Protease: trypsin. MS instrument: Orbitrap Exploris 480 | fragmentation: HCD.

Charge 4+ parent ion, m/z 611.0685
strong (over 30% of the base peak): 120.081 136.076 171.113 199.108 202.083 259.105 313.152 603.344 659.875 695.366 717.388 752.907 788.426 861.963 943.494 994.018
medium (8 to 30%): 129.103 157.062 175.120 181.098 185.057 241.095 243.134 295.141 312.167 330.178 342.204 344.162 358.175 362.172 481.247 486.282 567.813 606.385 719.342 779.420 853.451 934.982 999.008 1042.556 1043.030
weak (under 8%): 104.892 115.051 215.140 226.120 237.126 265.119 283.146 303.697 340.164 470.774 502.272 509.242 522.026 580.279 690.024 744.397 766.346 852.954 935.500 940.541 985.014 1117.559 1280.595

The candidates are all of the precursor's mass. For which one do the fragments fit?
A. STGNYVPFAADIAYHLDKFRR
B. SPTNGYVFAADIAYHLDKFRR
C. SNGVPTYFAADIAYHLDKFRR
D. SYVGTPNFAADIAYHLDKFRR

C, SNGVPTYFAADIAYHLDKFRR. The counts of b and y ions that match are 12 for A, 12 for B, 18 for C and 12 for D.

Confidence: 99%
Assigned peaks: 943.49 y15++ | 788.43 y13++ | 861.96 y14++ | 259.11 b3 | 994.02 y16++ | 752.91 y12++ | 659.88 y10++ | 695.37 y17+++ | 202.08 b2 | 120.08 imm F | 717.39 y11++ | 171.11 internal PT-CO | 199.11 internal PT | 136.08 imm Y | 606.39 y4 | 330.18 a4 | 181.10 internal PT-H2O | 175.12 y1 | 344.16 internal PTY-H2O | 362.17 internal PTY | 358.18 b4 | 567.81 y8++ | 853.45 y14-NH3++ | 934.98 y15-NH3++ | 241.10 b3-H2O | 185.06 b2-NH3 | 719.34 b7 | 486.28 y7++ | 779.42 y13-H2O++ | 237.13 internal TY-CO | 985.01 y16-H2O++ | 303.70 y4++ | 340.16 b4-H2O | 744.40 y12-NH3++ | 509.24 internal PTYF | 852.95 y14-H2O++ | 580.28 internal PTYFA | 502.27 y12+++ | 265.12 internal TY